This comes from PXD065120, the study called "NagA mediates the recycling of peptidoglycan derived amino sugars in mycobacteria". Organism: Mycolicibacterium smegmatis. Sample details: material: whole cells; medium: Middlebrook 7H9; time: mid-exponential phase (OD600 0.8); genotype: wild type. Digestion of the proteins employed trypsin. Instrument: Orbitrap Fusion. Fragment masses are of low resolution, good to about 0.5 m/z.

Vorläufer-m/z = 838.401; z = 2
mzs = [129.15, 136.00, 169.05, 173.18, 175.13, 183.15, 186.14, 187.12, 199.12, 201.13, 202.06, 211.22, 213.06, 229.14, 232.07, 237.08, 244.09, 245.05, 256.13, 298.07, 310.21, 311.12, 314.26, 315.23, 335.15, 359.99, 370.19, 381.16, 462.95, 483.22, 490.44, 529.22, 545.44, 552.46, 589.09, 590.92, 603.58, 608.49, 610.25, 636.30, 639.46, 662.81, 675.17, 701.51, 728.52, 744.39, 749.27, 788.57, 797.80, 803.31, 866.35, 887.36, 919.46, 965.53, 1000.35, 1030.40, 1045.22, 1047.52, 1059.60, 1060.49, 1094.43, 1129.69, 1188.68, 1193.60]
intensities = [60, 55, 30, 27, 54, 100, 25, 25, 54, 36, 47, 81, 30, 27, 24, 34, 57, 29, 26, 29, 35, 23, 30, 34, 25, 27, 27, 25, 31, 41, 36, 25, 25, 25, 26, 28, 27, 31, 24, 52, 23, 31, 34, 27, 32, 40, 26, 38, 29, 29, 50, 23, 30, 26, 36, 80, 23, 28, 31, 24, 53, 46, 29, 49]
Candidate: SGGAPIVEVDDAATAM(ox)R (0.99)
Modifications: oxidation on M16
Chemical formula: C68H114N20O27S
Calculated mass: 1674.7883 Da
Intensity explained: 17%
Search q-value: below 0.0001
Species: Mycolicibacterium smegmatis
Measured neutral mass: 1674.787 Da
Order not shown by the fragments: S1-G3, A4-P5, A12-M16
Assigned peaks: y_1 at 175.13; b_3 at 202.06; b_5 at 370.19; b_6 at 483.22; y_6 at 636.30; y_8 at 866.35; y_9 at 965.53; y_10 at 1094.43; y_11 at 1193.60